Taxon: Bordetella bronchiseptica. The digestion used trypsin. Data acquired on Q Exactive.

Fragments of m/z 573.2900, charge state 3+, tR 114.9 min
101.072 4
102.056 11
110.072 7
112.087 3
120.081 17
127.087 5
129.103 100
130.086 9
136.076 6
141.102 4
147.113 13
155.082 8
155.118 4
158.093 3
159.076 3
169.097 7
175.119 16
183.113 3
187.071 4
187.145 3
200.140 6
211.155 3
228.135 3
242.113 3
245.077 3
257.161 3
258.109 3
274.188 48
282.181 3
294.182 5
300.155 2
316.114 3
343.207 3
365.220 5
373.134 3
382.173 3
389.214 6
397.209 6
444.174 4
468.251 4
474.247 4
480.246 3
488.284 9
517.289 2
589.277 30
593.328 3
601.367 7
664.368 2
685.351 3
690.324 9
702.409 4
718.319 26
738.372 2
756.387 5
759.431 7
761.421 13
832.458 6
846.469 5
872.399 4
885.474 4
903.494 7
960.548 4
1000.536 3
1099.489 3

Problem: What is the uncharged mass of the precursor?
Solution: From (m/z − 1.00728) × 3 we get 1716.848 Da.

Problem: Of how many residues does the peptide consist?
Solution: Its length is 16 residues.

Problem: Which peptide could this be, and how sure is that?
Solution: RVSMDEPGSGTLVDVR
How sure: 99%

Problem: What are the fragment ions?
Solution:
y1	175.119
y2	274.188
y3	389.214
y4	488.284
y5	601.367
y6	702.409
y7	759.431
y8	846.469
y9	903.494
y10	1000.536
b3	343.207
b4	474.247
b5	589.277
b6	718.319
b8	872.399
y1-NH3	158.093
y2-NH3	257.161
y9-H2O	885.474
b11-H2O	1099.489
a6	690.324
int(PGS)	242.113
Imm-E	102.056
Imm-R-NH3	112.087
Likely co-fragmented peptide: AKADEQLKAPALDAFK, charge 3, m/z 572.65; its peaks: y1 147.113, b2 200.140, y2 294.182, y3 365.220, y4 480.246, y5 593.328, y6 664.368, b7 756.387, y7 761.421, y8 832.458, y9 960.548